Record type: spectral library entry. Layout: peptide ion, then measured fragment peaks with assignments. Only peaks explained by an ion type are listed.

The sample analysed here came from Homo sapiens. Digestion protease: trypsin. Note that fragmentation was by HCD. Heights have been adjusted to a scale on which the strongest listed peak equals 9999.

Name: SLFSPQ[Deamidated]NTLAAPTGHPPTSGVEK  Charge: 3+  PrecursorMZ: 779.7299
199.108, int 418 PT internal
201.123, int 4719 b2
207.112, int 396 FS-CO internal
227.103, int 996 PQ[Deamidated] internal
235.107, int 2182 FS internal
341.146, int 1454 PQ[Deamidated]N internal
348.192, int 2248 b3
417.214, int 407 b4-H2O
435.223, int 1459 b4
442.194, int 582 PQ[Deamidated]NT internal
555.277, int 414 y11(2+)
603.810, int 2666 y12(2+)
626.311, int 583 PQ[Deamidated]NTLA internal
639.328, int 1122 y13(2+)
664.002, int 1013 y20(3+)
674.847, int 2457 y14(2+)
717.378, int 1366 y7
731.389, int 1313 y15(2+)
781.911, int 1006 y16(2+)
814.432, int 8583 y8
838.932, int 2170 y17(2+)
903.458, int 1456 y18(2+)
942.970, int 1134 y19-H2O(2+)
943.472, int 1575 y19-NH3(2+)
951.481, int 518 y9
951.980, int 9999 y19(2+)
986.988, int 1216 y20-NH3(2+)
995.500, int 5244 y20(2+)
1008.516, int 974 y10
1060.519, int 1202 b10
1069.022, int 1913 y21(2+)
1206.614, int 6044 y12
1277.646, int 3022 y13
1348.683, int 2453 y14
1461.748, int 460 y15
Probability: 90%
Other candidates: SLFSPQN[Deamidated]TLAAPTGHPPTSGVEK, 5%

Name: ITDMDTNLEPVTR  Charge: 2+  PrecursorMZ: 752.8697
175.119, int 1874 y1
187.144, int 4023 a2
197.128, int 726 b2-H2O
215.139, int 3586 b2
217.081, int 1070 TD internal
276.166, int 1288 y2
312.154, int 1991 b3-H2O
330.166, int 3906 b3
461.204, int 739 b4
463.149, int 1221 TDMD internal
472.287, int 9999 y4
576.231, int 792 b5
601.330, int 4526 y5
714.414, int 2578 y6
828.457, int 3110 y7
929.505, int 3906 y8
1026.518, int 611 y9-H2O
1044.530, int 5107 y9
1175.574, int 1899 y10
1290.600, int 4111 y11
1391.642, int 1146 y12
Probability: 99%

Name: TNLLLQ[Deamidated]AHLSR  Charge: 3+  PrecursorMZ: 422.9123
188.103, int 626 a2
198.087, int 381 b2-H2O
199.071, int 795 b2-NH3
199.180, int 4560 LL-CO internal
200.139, int 1717 NL-CO internal
209.103, int 386 AH internal
215.139, int 1483 LQ[Deamidated]-CO internal
216.098, int 6220 b2
227.175, int 3274 LL internal
228.135, int 394 NL internal
243.134, int 1420 LQ[Deamidated] internal
256.650, int 2534 y4(2+)
262.151, int 1771 y2
292.169, int 3894 y5(2+)
329.181, int 619 b3
347.685, int 2400 y6-H2O(2+)
356.217, int 691 LLQ[Deamidated] internal
356.690, int 1815 y6(2+)
375.236, int 3278 y3
413.232, int 9530 y7(2+)
451.230, int 662 LQ[Deamidated]AH internal
469.774, int 3386 y8(2+)
512.293, int 4209 y4
526.318, int 1405 y9(2+)
583.331, int 9208 y5
694.363, int 984 y6-H2O
712.374, int 9999 y6
825.457, int 8129 y7
938.539, int 1577 y8
Probability: 99%

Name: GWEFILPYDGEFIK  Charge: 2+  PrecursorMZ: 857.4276
120.081, int 421 imm(F)
129.102, int 237 y1-H2O
147.113, int 257 y1
159.092, int 671 imm(W)
216.113, int 1598 a2
233.164, int 439 FI-CO internal
244.108, int 4904 b2
249.123, int 312 EF-CO internal
261.159, int 476 FI internal
277.118, int 984 EF internal
316.130, int 299 WE internal
334.140, int 317 GEF internal
372.193, int 399 EFI-H2O internal
373.150, int 3242 b3
376.149, int 487 PYD internal
390.203, int 618 EFI internal
407.266, int 510 y3
447.222, int 471 GEFI internal
463.195, int 308 WEF internal
484.739, int 217 y8(2+)
492.223, int 376 a4
520.219, int 1870 b4
562.210, int 768 PYDGE internal
593.329, int 1771 y5
605.308, int 974 a5
615.291, int 262 b5-H2O
633.302, int 1439 b5
708.359, int 581 y6
718.393, int 357 a6
746.387, int 472 b6
871.421, int 413 y7
950.464, int 328 y8-H2O
968.471, int 9999 y8
1063.549, int 368 y9-H2O
1081.556, int 4814 y9
1194.642, int 1471 y10
1341.703, int 929 y11
Probability: 99%